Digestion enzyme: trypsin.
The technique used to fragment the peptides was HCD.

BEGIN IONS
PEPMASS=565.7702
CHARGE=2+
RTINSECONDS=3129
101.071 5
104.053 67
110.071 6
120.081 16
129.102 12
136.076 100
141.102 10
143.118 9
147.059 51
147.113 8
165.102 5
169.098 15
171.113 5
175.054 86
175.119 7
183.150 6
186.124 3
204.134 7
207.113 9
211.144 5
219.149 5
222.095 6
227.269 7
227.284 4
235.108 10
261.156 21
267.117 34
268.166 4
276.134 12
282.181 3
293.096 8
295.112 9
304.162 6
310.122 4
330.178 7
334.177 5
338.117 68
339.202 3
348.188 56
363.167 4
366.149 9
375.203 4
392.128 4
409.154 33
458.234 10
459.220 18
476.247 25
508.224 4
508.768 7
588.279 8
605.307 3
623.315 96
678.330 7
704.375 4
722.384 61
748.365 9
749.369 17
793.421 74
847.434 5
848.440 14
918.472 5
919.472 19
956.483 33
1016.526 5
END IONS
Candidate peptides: {"[Carbamyl]-MYAVFQSGGK": "fairly confident"}
PTMs: carbamylation on the N-terminus; Calculated mass: 1129.5226 Da; Precursor error: +2.8 ppm; Explained intensity: 79%; Cleavages seen: 9 of 9; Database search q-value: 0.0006; Observed mass: 1129.526 Da
Fragment matches:
ion	m/z
imm Q	101.07
imm M	104.05
imm F	120.08
y1-H2O	129.10
imm Y	136.08
int. AV-CO	143.12
a1	147.06
y1	147.11
int. AV	171.11
b1	175.05
y2-H2O	186.12
y2	204.13
int. YA-CO	207.11
int. YA	235.11
y3	261.16
int. FQ	276.13
a2	310.12
y4-H2O	330.18
int. YAV	334.18
b2	338.12
y4	348.19
int. FQS	363.17
int. VFQ	375.20
b3	409.15
y5-H2O	458.23
y5-NH3	459.22
y5	476.25
b4	508.22
y6-H2O	605.31
y6	623.32
y7-H2O	704.38
y7	722.38
y8	793.42
y9	956.48